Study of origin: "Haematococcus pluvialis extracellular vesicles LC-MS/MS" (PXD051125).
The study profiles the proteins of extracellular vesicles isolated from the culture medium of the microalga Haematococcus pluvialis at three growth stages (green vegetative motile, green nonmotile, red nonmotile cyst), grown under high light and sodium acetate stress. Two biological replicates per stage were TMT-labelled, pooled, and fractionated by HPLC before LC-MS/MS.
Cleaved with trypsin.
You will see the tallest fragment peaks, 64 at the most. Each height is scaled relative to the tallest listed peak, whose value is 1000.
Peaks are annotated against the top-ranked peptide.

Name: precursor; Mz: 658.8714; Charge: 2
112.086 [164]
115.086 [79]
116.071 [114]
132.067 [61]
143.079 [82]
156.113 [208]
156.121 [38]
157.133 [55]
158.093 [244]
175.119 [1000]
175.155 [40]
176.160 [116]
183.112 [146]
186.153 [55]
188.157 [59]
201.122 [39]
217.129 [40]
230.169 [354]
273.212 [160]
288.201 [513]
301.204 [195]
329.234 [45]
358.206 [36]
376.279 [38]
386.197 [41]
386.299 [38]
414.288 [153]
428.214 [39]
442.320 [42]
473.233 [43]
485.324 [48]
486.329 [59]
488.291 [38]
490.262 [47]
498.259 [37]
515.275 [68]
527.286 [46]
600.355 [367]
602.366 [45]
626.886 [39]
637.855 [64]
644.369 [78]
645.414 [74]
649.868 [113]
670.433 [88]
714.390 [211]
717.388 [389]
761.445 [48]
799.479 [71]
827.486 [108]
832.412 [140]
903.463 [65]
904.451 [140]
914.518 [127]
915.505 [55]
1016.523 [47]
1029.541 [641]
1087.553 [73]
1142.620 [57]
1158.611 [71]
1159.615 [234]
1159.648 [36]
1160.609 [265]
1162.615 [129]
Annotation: 175.119 -> y(1), 1029.541 -> b(8), 288.201 -> y(2), 717.388 -> y(6), 600.355 -> b(4), 230.169 -> intact tag, 158.093 -> y(1)-NH3, 714.390 -> b(5), 301.204 -> b(1), 112.086 -> imm(R-NH3), 273.212 -> a(1), 414.288 -> b(2), 183.112 -> int LS-H2O, 832.412 -> y(7), 914.518 -> b(7), 649.868 -> parent-H2O++, 827.486 -> b(6), 903.463 -> y(8), 1142.620 -> b(9), 485.324 -> b(3), 490.262 -> y(4), 1016.523 -> y(9), 473.233 -> y(4)-NH3, 386.197 -> y(3)-NH3, 201.122 -> int LS, 386.299 -> a(2)
First choice: (tmt)-ALADNLSDLR, near certain
Modifications: a TMT 6/10/11-plex tag on the N-terminus; Elemental formula: C53[13C]4H98N15[15N]O19; Error: -1.2 ppm; Share of listed intensity explained: 65%; Bonds covered: 9 of 9; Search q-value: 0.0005; Source protein: Hydantoinase B/oxoprolinase domain-containing protein (HaLaN_12988, A0A699Z3C0); Order not shown by the fragments: none